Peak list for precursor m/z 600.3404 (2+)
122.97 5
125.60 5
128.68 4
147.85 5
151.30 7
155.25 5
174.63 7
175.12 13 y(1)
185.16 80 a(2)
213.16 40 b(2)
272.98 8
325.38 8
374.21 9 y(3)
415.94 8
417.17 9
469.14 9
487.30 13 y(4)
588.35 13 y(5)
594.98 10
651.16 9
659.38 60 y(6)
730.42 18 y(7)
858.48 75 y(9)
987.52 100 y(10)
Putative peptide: VLEGAAATLAQR
Estimated probability: 99%
Other possibilities: none in contention
Calculated mass: 1198.6670 Da
Error: -0.6 ppm
Bonds covered: 8 of 11
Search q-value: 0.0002
Protein's organism: Candidatus Thiodictyon
Neutral mass: 1198.666 Da

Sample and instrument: This one is from Candidatus Thiodictyon syntrophicum str. Cad16. Conditions of this sample: strain: Cad16T; genome: GCA_002813775.1; material: cells from in situ dialysis bag culture; medium: autotrophic Pfennig's medium II; setting: Lake Cadagno chemocline, in situ. Enzyme: trypsin. Instrument: Q Exactive (fragmentation by HCD).